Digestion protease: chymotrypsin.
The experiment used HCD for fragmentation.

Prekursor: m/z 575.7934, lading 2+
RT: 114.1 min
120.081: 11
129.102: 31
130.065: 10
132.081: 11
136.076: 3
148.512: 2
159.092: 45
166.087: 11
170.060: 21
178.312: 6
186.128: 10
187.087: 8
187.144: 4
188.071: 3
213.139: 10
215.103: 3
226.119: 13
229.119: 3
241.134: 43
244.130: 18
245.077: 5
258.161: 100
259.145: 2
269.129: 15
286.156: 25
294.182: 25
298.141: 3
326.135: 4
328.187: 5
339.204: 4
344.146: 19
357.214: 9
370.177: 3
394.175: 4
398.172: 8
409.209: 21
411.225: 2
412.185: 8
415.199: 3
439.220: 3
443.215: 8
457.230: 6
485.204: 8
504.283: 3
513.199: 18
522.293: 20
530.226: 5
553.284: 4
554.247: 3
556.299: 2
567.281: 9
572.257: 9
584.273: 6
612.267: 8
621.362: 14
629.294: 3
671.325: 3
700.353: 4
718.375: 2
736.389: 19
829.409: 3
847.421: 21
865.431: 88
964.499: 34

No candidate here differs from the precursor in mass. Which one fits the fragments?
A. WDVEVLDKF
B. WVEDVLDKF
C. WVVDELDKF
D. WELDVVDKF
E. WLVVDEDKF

Candidate B, WVEDVLDKF. Number of matched b and y ions: 8 for A, 12 for B, 8 for C, 4 for D and 4 for E.

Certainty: near certain, 99%
Assignments: y1 166.087; y2 294.182; y3 409.209; y4 522.293; y5 621.362; y6 736.389; y7 865.431; y8 964.499; b2 286.156; b3 415.199; b4 530.226; b5 629.294; y4-H2O 504.283; y6-H2O 718.375; y7-H2O 847.421; a2 258.161; p-NH3++ 567.281; internal-DV 215.103; internal-VE 229.119; internal-DK 244.130; internal-ED 245.077; internal-VED-H2O 326.135; internal-DVL 328.187; internal-VED 344.146; internal-LDK 357.214; internal-VEDV 443.215; internal-EDVL 457.230; Imm-F 120.081; Imm-W 159.092